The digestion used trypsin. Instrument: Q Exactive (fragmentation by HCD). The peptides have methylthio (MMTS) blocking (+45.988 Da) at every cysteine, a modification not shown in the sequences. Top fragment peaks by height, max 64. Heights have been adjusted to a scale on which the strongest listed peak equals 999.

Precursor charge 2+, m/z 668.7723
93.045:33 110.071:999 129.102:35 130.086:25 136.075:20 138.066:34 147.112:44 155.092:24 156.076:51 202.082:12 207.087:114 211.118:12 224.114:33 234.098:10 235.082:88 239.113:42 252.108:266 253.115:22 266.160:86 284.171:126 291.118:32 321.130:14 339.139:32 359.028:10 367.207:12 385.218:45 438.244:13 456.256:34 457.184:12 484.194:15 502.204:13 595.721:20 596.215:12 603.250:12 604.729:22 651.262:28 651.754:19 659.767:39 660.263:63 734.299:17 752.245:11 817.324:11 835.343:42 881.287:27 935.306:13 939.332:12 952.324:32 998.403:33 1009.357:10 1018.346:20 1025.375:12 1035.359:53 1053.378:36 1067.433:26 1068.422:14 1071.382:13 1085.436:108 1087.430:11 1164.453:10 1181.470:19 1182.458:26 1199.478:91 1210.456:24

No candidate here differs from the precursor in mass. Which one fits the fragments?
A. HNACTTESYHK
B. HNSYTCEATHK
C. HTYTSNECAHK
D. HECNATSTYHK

Pick B, HNSYTCEATHK.

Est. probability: 0.99
Peaks accounted for:
  147.112 y1
  284.171 y2
  385.218 y3
  456.256 y4
  734.299 y6
  835.343 y7
  998.403 y8
  1085.436 y9
  1199.478 y10
  252.108 b2
  339.139 b3
  502.204 b4
  603.250 b5
  752.245 b6
  881.287 b7
  952.324 b8
  1053.378 b9
  595.721 b10^2
  129.102 y1-H2O
  130.086 y1-NH3
  266.160 y2-H2O
  367.207 y3-H2O
  438.244 y4-H2O
  817.324 y7-H2O
  1067.433 y9-H2O
  1068.422 y9-NH3
  1181.470 y10-H2O
  1182.458 y10-NH3
  234.098 b2-H2O
  235.082 b2-NH3
  321.130 b3-H2O
  484.194 b4-H2O
  935.306 b8-NH3
  1035.359 b9-H2O
  224.114 a2
  1025.375 a9
  659.767 p-H2O^2
  660.263 p-NH3^2
  202.082 internal NS
  211.118 internal TH-CO
  239.113 internal TH
  110.071 immonium H
  136.075 immonium Y